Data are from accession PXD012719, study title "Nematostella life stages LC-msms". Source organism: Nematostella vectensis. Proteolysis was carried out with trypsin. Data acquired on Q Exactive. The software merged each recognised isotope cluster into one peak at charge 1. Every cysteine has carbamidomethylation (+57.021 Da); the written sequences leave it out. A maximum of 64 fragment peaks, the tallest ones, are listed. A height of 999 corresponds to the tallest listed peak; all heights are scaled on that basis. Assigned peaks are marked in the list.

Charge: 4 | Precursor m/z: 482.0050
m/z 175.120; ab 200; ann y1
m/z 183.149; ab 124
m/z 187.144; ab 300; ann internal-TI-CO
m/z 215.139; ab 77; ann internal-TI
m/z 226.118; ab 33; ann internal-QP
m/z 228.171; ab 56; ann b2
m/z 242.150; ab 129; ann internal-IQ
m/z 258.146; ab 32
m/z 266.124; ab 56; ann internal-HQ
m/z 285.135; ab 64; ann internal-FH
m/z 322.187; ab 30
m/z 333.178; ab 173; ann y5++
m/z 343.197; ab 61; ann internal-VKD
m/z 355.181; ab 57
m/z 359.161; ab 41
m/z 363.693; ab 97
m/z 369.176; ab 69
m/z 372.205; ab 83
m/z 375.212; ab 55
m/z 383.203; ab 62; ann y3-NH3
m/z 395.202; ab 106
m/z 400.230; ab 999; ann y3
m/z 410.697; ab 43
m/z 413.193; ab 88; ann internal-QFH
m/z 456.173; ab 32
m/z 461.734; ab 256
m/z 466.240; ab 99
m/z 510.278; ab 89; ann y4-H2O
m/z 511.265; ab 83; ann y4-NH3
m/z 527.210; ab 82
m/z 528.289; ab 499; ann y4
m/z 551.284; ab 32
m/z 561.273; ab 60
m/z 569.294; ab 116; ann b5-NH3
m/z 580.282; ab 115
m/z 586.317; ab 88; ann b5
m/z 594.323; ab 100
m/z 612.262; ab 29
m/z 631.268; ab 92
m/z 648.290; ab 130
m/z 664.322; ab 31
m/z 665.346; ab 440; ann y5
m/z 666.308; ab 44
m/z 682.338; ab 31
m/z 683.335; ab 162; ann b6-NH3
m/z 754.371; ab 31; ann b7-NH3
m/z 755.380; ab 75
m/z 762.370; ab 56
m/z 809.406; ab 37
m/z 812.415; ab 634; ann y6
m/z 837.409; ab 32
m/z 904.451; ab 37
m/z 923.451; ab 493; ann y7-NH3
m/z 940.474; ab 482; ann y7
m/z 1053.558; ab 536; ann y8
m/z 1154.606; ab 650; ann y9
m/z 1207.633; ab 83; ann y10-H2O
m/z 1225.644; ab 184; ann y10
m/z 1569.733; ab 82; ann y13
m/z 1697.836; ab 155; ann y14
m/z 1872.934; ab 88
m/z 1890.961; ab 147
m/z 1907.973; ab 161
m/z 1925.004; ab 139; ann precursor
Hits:
  KVKDDNATIQFHQPQR | 0.99
Formula: C83H133N27O26; Mass error: -0.3 ppm; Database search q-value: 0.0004; Source protein: Bifunctional lysine-specific demethylase and histidyl-hydroxylase (NEMVEDRAFT_v1g230798, A7SRW5); Protein positions: 133-148; Species: Nematostella vectensis; Measured neutral mass: 1923.991 Da